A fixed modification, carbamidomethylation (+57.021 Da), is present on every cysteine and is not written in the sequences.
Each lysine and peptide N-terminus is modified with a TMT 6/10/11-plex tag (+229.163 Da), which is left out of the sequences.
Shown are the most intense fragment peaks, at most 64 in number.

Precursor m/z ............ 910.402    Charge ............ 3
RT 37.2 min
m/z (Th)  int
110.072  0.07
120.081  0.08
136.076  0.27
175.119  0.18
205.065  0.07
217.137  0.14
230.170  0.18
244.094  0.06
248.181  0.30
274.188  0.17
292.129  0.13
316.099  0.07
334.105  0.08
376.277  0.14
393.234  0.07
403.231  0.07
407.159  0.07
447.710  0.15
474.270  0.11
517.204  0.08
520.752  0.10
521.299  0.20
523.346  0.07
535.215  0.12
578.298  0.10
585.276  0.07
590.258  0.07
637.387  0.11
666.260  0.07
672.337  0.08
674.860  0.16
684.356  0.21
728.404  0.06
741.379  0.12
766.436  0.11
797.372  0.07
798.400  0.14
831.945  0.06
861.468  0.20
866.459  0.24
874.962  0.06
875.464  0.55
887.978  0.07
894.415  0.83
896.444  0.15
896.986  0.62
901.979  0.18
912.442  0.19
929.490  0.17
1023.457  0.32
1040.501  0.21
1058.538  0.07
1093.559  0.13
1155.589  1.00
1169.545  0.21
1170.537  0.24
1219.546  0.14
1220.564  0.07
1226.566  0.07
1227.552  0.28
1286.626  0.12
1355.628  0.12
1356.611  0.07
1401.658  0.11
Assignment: YQYGGNQEGEM(+15.99)GFEPCYAEVR (0.99)
Modifications: oxidation on M11 | Theoretical neutral mass: 2728.1737 Da | Matched intensity: 41% | Bond coverage: 17 of 20 | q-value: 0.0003 | Protein match: Ectonucleoside triphosphate diphosphohydrolase 5 (Entpd5, Q6P6S9) | Position in protein: 287-307 | Organism: Rattus norvegicus | Measured neutral mass: 2728.184 Da
Matched peaks: imm F (120.08) | imm Y (136.08) | y1 (175.12) | cleaved tag (230.17) | y2 (274.19) | int GEM(+15.99)-H2O (316.10) | int GEM(+15.99) (334.11) | b1 (393.23) | y3 (403.23) | y7++ (447.71) | y4 (474.27) | b2 (521.30) | b3 (684.36) | b4 (741.38) | b5 (798.40) | y7 (894.42) | b6 (912.44) | y8 (1023.46) | b7 (1040.50) | b8 (1169.55) | y9 (1170.54) | b9 (1226.57) | y10 (1227.55)

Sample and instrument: The sample was sourced from Rattus norvegicus. The sample: material: adenohypophysis; multiplexed conditions: negative control and GnRH (gonadorelin) treated. Protease for the digest: trypsin. Mass spectrometer Q Exactive HF, fragmentation HCD.